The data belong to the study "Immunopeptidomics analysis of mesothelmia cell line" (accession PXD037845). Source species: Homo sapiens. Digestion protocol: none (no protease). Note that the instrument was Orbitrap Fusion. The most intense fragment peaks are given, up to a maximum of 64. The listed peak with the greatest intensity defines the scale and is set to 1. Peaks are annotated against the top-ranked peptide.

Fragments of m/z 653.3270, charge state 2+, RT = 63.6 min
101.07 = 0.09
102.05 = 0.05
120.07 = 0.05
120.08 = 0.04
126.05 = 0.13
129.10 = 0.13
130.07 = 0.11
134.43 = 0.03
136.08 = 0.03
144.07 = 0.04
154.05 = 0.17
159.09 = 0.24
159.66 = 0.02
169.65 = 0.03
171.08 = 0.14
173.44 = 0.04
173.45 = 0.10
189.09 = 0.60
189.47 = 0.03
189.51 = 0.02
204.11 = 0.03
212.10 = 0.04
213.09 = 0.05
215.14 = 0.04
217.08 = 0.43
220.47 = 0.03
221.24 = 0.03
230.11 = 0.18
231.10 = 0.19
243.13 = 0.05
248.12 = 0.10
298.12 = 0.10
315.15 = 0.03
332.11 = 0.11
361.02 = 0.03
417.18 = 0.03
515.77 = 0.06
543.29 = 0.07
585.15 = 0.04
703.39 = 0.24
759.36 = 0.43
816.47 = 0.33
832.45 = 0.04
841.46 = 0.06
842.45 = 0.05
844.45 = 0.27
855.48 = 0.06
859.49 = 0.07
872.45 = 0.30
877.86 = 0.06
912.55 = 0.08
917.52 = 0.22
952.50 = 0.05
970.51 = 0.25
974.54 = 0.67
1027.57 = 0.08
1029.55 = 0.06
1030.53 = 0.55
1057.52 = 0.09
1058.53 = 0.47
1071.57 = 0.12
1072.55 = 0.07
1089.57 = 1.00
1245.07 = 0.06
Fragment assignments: 120.07 [y1 +T], 248.12 [y2 +Q], 703.39 [y5 +RLW], 816.47 [y6 +L], 917.52 [y7 +T], 974.54 [y8 +G], 1089.57 [y9 +D], 217.08 [b2 +SE], 332.11 [b3 +D], 759.36 [b7], 872.45 [b8 +L], 1058.53 [b9 +W], 102.05 [y1-H2O], 230.11 [y2-H2O], 231.10 [y2-NH3], 417.18 [y3-NH3], 1071.57 [y9-H2O], 1072.55 [y9-NH3], 189.09 [a2], 844.45 [a8], 1030.53 [a9], 215.14 [internal TL], 315.15 [internal WQ], 101.07 [Q immonium], 159.09 [W immonium]
Match: SEDGTLRLWQT (99%)
Formula: C56H88N16O20
Theoretical neutral mass: 1304.6361 Da
Intensity explained: 73%
Backbone bonds with an ion: 9 of 10
Protein: Serine-threonine kinase receptor-associated protein (STRAP, Q9Y3F4)
Position in protein: 284-294
Precursor neutral mass: 1304.639 Da
Order not shown by the fragments: S1-E2